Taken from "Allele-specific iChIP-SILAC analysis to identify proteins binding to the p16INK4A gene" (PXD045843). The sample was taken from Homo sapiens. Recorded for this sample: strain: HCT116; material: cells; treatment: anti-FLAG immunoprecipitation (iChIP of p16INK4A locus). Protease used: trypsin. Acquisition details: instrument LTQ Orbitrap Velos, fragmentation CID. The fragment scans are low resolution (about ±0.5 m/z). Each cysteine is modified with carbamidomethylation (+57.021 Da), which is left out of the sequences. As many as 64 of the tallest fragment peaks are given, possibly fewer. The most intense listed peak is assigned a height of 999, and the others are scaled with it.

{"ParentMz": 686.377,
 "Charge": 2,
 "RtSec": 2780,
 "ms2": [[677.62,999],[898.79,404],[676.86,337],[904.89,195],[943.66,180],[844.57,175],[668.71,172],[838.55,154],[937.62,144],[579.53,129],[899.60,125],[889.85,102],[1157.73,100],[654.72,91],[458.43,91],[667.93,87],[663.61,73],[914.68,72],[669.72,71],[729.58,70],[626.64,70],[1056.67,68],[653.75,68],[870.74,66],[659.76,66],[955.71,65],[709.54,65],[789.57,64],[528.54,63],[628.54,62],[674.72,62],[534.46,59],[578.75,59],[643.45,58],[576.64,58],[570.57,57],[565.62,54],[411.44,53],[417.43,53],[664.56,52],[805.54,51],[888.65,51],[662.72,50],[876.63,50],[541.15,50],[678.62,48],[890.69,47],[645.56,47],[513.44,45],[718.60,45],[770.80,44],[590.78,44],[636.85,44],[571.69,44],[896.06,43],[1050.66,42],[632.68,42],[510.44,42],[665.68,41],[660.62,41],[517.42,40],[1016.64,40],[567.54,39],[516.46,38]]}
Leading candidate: TLTIVDTGIGM(ox)TK(+6)
Estimated confidence: 0.50
Alternatives: TLTLVDTGIGM(ox)TK(+6) - 0.50
Leucine and isoleucine cannot be told apart here.
Neutral mass: 1370.739 Da
Matched peaks under the best match: b4-H2O = 411.44 | y4 = 458.43 | b5-H2O = 510.44 | b5 = 528.54 | y11²⁺ = 579.53 | y6 = 628.54 | b6 = 643.45 | precursor-H2O²⁺ = 677.62 | y7 = 729.58 | y8 = 844.57 | b9 = 914.68 | y9 = 943.66 | y10 = 1056.67 | y11 = 1157.73